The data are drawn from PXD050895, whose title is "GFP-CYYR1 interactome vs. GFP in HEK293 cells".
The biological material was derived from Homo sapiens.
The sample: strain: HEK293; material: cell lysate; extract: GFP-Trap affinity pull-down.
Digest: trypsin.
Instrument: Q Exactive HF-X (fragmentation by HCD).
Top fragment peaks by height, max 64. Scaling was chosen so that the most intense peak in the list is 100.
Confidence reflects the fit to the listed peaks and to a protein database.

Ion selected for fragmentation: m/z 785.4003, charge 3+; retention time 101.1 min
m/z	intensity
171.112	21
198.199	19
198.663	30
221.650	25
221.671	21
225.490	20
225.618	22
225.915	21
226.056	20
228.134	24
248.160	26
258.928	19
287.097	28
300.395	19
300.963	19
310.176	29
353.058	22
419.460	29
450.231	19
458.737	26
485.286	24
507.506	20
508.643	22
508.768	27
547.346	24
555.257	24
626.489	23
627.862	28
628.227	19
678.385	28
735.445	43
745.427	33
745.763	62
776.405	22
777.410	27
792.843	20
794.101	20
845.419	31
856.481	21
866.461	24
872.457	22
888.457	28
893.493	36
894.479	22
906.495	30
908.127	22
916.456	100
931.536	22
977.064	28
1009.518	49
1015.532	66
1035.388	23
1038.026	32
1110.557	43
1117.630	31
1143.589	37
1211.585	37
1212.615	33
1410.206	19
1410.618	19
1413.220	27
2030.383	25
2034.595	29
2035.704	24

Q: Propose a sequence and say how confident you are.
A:
* GGLDRFQAAVQTTCDLMSLVTK	confident, 99%

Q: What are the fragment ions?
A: b9 916.456; b10 1015.532; y9 1009.518; y10 1110.557; b11 1143.589; y11 1211.585; b8 845.419; y8 906.495; y6 678.385; b9++ 458.737; y2 248.160; b3 228.134; y5 547.346; b9-NH3++ 450.231

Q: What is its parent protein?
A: Phosphorylase b kinase regulatory subunit alpha, skeletal muscle isoform (PHKA1, P46020), residues 684 to 705.

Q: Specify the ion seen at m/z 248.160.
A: The annotation at m/z 248.160 is y2, which stands for the last 2 residues (TK), charge 1+.